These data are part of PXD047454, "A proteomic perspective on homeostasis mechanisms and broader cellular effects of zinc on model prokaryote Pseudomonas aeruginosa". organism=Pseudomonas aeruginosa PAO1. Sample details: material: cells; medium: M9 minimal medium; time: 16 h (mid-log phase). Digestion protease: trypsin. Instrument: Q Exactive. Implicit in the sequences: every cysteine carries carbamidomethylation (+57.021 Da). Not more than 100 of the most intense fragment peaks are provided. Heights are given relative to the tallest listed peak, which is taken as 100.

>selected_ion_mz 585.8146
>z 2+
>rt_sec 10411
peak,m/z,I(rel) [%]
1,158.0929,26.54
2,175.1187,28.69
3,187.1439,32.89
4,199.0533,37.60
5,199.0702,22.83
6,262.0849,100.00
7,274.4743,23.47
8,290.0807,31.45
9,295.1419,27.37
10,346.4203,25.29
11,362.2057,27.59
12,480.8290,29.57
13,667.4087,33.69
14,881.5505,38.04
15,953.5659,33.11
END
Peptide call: CETLFFIIK
How sure: very likely
Next best: nothing close
Molecular formula: C56H87N11O14S | Monoisotopic mass: 1169.6155 Da | Precursor error: -0.7 ppm | Backbone bonds with an ion: 2 of 8 | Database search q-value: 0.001 | Taxon: Pseudomonas aeruginosa | Neutral mass: 1169.615 Da
Assigned peaks: {"667.4087": "y5", "881.5505": "y7 +TL", "290.0807": "b2 +CE", "262.0849": "a2", "362.2057": "int. TLF"}